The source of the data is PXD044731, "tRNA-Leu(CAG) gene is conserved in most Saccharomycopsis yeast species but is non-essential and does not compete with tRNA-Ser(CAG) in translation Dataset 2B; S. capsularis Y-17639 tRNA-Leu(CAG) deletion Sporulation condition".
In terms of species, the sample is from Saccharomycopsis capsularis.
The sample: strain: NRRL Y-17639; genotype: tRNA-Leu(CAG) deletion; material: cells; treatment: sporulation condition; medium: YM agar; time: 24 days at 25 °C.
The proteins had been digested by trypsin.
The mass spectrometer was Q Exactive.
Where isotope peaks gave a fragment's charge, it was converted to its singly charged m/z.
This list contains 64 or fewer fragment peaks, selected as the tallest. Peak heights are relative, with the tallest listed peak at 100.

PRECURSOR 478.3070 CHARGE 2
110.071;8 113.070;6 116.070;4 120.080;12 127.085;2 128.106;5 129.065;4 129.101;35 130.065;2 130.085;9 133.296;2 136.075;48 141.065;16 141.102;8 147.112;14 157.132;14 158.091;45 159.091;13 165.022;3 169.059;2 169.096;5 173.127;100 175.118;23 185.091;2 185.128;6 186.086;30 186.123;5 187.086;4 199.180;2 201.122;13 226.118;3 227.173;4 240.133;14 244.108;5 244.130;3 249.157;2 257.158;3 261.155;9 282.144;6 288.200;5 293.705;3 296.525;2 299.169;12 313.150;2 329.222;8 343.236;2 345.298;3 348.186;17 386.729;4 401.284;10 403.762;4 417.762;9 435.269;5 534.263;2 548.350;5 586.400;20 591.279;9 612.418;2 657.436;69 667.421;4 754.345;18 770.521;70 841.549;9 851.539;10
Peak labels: 158.091 is a2 | 169.059 is b2-NH3 | 175.118 is y1 | 186.086 is b2 | 282.144 is b3-NH3 | 288.200 is y2 | 293.705 is y4^2 | 299.169 is b3 | 329.222 is y5^2 | 401.284 is y3 | 586.400 is y4 | 657.436 is y5 | 770.521 is y6 | 841.549 is y7
Rank 1: NALAK[+57.0215]LLR (90%)
Modifications: carbamidomethylation on K5; Monoisotopic mass: 954.5974 Da; Share of listed intensity explained: 39%; Bonds covered: 7 of 7; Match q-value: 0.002; Protein: Hsp90 family chaperone (DASC09_009120, A0AAV5QG49); Protein positions: 432-439; Measured neutral mass: 954.599 Da; Order not shown by the fragments: none